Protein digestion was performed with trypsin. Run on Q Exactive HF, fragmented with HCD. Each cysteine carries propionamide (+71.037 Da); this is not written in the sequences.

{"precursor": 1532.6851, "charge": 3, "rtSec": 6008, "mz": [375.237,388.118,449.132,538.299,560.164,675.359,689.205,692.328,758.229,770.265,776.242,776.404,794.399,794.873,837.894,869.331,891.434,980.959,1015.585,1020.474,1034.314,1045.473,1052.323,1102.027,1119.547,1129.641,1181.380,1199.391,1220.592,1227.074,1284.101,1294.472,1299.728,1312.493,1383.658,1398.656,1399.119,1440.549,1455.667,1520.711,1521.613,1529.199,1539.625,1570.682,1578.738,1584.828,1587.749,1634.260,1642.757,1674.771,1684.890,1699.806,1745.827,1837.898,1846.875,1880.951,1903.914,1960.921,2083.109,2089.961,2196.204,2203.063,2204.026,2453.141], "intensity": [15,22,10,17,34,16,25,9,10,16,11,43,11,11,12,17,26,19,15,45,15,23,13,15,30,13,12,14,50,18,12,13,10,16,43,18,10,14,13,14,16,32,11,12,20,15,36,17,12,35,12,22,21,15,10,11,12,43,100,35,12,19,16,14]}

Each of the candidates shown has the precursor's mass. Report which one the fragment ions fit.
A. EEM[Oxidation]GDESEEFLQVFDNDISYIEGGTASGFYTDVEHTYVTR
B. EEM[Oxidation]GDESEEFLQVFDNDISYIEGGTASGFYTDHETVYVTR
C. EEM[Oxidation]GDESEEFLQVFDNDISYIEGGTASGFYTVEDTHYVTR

The answer is C, EEM[Oxidation]GDESEEFLQVFDNDISYIEGGTASGFYTVEDTHYVTR.

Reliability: 90%
Explained peaks: 1220.592 = y10+, 1020.474 = y8+, 776.404 = y6+, 1383.658 = y11+, 1960.921 = y18+, 1587.749 = y13+, 1674.771 = y14+, 2089.961 = y19+, 560.164 = b5-H2O+, 1529.199 = y27++, 1119.547 = y9+, 891.434 = y7+, 689.205 = b6-H2O+, 1045.473 = y19++, 388.118 = b3-H2O+, 1745.827 = y15+, 1578.738 = y28++, 980.959 = y18++, 2203.063 = y20+, 1227.074 = y22++, 1634.260 = y29-NH3++, 538.299 = y4+, 1521.613 = b13-H2O+, 675.359 = y5+, 1312.493 = b11+, 375.237 = y3+, 1102.027 = y20++, 1034.314 = b9-H2O+, 2453.141 = y22+, 1199.391 = b10+, 1440.549 = b12+, 1294.472 = b11-H2O+, 1455.667 = y26++, 1052.323 = b9+, 837.894 = y14++, 1642.757 = y29++, 1903.914 = y17+, 1181.380 = b10-H2O+, 1539.625 = b13+, 776.242 = b7-H2O+, 449.132 = EM[Oxidation]GD internal, 1846.875 = y16+, 692.328 = y11++